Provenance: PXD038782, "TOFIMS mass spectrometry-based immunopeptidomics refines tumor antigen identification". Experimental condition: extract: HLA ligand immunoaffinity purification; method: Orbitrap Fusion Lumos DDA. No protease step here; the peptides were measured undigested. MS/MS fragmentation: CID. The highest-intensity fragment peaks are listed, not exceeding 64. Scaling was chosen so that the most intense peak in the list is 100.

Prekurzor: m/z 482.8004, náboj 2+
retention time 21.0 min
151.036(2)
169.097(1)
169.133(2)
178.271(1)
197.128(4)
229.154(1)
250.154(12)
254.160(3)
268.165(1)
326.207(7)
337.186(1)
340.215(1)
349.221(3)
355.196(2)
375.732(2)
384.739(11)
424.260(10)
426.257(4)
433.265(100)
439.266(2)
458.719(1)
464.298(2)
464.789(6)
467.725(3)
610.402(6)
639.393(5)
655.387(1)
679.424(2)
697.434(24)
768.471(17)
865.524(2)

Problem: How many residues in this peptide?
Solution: Peptide length = 9 residues.

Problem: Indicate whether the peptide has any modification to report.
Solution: None to report.

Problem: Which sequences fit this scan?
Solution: {"VPASKRPPL": 0.99}

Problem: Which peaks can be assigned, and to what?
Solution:
* 229.15 = y2
* 326.21 = y3
* 610.40 = y5
* 697.43 = y6
* 349.22 = y6++
* 768.47 = y7
* 384.74 = y7++
* 865.52 = y8
* 433.27 = y8++
* 197.13 = b2
* 268.17 = b3
* 355.20 = b4
* 639.39 = b6
* 464.30 = y4-H2O
* 679.42 = y6-H2O
* 340.22 = y6-H2O++
* 375.73 = y7-H2O++
* 424.26 = y8-H2O++
* 250.15 = b3-H2O
* 337.19 = b4-H2O
* 169.13 = a2
* 169.10 = internal-PA
* 254.16 = internal-RP